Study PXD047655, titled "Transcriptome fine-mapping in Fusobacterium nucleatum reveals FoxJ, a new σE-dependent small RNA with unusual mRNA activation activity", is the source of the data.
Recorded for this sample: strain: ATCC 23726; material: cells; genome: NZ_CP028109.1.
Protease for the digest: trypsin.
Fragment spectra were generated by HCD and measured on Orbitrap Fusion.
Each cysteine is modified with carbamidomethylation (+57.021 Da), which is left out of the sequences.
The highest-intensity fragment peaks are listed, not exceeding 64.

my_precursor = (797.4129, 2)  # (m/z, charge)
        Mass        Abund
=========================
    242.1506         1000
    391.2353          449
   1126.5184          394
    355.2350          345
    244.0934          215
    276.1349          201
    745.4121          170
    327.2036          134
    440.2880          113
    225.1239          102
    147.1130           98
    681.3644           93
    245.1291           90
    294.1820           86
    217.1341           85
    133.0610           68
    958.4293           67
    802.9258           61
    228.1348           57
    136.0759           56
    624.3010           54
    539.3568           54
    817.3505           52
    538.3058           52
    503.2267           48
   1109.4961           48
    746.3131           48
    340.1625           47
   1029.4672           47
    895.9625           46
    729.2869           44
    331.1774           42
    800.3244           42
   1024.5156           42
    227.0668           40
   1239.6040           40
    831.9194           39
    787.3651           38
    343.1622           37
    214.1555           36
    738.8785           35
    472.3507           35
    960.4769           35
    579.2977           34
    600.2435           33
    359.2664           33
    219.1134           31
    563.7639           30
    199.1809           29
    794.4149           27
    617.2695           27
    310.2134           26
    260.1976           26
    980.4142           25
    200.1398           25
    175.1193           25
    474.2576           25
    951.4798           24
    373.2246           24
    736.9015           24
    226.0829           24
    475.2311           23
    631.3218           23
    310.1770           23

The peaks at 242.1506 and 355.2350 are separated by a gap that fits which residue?
It works out to 113.0844, which fits leucine or isoleucine (L/I) (residue mass 113.0841).

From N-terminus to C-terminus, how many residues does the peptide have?
The peptide has 14 residues.

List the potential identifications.
LQIIPAGNYNEAYK
Confidence: strong

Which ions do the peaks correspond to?
242.1506: b2, 1126.5184: y10, 355.2350: b3, 244.0934: internal-NE, 225.1239: b2-NH3, 147.1130: y1, 958.4293: y8, 136.0759: Imm-Y, 624.3010: y5, 503.2267: internal-PAGNY, 1109.4961: y10-NH3, 340.1625: internal-PAGN, 1029.4672: y9, 1239.6040: y11, 787.3651: y6, 214.1555: a2, 563.7639: y10(2+), 617.2695: internal-PAGNYN, 226.0829: internal-NE-H2O, 310.1770: y2

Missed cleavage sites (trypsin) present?
None.

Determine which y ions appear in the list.
y1, y2, y5, y6, y8, y9, y10 and y11.